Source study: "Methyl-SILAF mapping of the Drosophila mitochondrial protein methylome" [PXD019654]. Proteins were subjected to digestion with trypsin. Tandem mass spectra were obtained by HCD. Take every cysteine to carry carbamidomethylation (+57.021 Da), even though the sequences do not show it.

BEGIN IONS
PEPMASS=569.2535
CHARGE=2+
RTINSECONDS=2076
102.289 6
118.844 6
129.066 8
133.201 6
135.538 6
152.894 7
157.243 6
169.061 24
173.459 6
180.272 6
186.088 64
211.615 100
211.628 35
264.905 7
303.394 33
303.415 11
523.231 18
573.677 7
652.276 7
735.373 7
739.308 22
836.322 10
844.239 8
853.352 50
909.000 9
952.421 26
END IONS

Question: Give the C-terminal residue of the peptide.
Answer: Arginine, written R.

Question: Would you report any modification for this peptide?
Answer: No.

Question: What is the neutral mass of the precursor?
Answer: 1136.492 Da, which is the difference m/z − 1.00728 multiplied by 2.

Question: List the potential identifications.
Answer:
1) GQVNSESTCR | 0.99

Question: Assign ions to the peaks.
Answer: 169.06 -> b2-NH3+, 186.09 -> b2+, 523.23 -> y4+, 652.28 -> y5+, 739.31 -> y6+, 836.32 -> y7-NH3+, 853.35 -> y7+, 952.42 -> y8+

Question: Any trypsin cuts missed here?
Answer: Missed cleavages: none.

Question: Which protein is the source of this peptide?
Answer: Protein MIX23 (CG15881-RA, B5X542), residues 39 to 48 (not unique: other genes encoding it, 1).